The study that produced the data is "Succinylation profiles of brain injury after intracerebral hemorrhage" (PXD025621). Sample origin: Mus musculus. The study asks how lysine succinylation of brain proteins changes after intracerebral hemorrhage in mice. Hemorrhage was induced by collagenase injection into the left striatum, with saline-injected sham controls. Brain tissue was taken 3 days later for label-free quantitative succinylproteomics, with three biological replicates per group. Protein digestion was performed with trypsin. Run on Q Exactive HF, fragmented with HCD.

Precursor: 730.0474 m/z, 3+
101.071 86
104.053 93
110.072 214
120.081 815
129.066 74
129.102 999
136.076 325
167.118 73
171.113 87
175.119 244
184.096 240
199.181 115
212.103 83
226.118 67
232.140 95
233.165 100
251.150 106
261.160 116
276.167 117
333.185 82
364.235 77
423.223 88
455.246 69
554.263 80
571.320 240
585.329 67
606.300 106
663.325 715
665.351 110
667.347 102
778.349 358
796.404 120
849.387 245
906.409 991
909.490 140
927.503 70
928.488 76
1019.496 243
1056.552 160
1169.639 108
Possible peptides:
1. KNPPK(succ)MLFLLGADGGC(cam)ITR (prob. 99%)
Calculated mass: 2187.1180 Da; Precursor error: +1.1 ppm; Explained intensity: 68%; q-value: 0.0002; Organism: Mus musculus; Observed mass: 2187.120 Da; Order taken from the database: K1-K5, G15-I17
Labelled peaks: y1 (175.119), y2 (276.167), y5 (606.300), y6 (663.325), y7 (778.349), y8 (849.387), y9 (906.409), y10 (1019.496), b5 (665.351), b5^2 (333.185), b6 (796.404), b7 (909.490), b7^2 (455.246), b8 (1056.552), b9 (1169.639), b9^2 (585.329), b2-NH3 (226.118), int GA-CO (101.071), int GA (129.066), int LG (171.113), int NP (212.103), int LF-CO (233.165), int LF (261.160), int PPK(succ) (423.223), int PPK(succ)M (554.263), int PPK(succ)ML (667.347), immonium M (104.053), immonium F (120.081)